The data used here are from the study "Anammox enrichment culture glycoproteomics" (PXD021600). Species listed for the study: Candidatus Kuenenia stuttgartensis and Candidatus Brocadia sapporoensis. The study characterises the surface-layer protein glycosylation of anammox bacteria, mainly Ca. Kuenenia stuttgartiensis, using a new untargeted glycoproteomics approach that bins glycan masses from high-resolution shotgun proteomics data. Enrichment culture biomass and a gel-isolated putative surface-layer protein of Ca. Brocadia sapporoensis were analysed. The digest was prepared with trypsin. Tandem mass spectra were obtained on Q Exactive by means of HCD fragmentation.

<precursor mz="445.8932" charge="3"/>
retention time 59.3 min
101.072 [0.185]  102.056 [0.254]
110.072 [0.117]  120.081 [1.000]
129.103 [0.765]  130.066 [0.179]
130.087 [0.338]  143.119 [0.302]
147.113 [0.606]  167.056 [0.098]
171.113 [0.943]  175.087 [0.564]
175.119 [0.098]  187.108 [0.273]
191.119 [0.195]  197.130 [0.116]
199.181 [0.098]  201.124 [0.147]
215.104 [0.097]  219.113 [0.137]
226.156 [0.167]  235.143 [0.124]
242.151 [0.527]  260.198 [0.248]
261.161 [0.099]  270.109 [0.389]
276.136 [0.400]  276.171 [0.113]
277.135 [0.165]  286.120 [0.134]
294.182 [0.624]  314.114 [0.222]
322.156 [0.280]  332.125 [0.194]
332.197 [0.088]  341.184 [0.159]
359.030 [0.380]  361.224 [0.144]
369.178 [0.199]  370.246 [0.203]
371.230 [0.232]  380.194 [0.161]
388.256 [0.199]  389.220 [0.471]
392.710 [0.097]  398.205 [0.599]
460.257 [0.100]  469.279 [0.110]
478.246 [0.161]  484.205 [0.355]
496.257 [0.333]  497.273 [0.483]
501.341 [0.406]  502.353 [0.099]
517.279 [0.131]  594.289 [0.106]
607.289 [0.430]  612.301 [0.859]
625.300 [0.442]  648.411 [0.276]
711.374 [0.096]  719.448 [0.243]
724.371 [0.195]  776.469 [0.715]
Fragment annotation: [(147.113, "y1"), (294.182, "y2"), (496.257, "y3"), (625.300, "y4"), (724.371, "y5"), (226.156, "b2"), (398.205, "b4"), (497.273, "b5"), (612.301, "b6"), (711.374, "b7"), (129.103, "y1-H2O"), (130.087, "y1-NH3"), (276.171, "y2-H2O"), (478.246, "y3-H2O"), (607.289, "y4-H2O"), (380.194, "b4-H2O"), (594.289, "b6-H2O"), (469.279, "a5"), (270.109, "PGD internal"), (369.178, "PGDV internal"), (484.205, "PGDVD internal"), (102.056, "imm E"), (120.081, "imm F")]
Plausible peptides:
1. KPGDVDVEW(ox)FK | 0.90
Chemical formula: C62H90N14O19; Bonds covered: 8 of 10; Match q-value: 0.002; Neutral mass: 1334.658 Da; Order not shown by the fragments: K1-P2, G3-D4